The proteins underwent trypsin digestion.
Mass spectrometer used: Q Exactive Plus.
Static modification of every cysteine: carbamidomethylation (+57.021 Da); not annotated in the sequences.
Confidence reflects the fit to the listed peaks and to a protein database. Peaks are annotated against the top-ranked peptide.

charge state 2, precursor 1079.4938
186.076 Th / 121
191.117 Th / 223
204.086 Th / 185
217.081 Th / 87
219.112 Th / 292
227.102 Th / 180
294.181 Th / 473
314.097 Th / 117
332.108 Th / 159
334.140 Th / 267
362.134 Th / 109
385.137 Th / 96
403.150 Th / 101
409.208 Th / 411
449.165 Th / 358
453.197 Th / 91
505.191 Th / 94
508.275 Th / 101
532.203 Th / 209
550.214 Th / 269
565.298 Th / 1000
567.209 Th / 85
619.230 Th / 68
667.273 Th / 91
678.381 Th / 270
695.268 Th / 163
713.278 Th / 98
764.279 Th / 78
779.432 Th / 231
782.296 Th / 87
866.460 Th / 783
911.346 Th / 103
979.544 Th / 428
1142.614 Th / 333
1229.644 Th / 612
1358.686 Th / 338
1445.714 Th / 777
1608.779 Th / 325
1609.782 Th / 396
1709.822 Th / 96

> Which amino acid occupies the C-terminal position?
Lysine (K)

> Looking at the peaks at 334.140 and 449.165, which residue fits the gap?
Subtraction gives 115.025, which matches the residue mass of aspartate (D) (115.027).

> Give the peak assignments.
- y(2) +FK, 294.181
- y(3) +D, 409.208
- y(4) +V, 508.275
- y(5) +G, 565.298
- y(6) +I, 678.381
- y(7) +T, 779.432
- y(8) +S, 866.460
- y(9) +I, 979.544
- y(10) +Y, 1142.614
- y(11) +S, 1229.644
- y(12) +E, 1358.686
- y(13) +S, 1445.714
- y(14) +Y, 1608.779
- y(15) +T, 1709.822
- b(2) +FA, 219.112
- b(3) +D, 334.140
- b(4) +D, 449.165
- b(5) +T, 550.214
- b(6) +Y, 713.278
- b(5)-H2O, 532.203
- b(6)-H2O, 695.268
- b(7)-H2O, 782.296
- b(8)-H2O, 911.346
- a(2), 191.117
- DT internal, 217.081
- DDT-H2O internal, 314.097
- DDT internal, 332.108
- y(14) M+1, 1609.782

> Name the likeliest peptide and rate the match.
FADDTYSESYISTIGVDFK, 99%

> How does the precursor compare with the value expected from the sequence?
Calc. m/z 1079.4968, error -2.8 ppm.

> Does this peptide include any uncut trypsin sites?
It has none.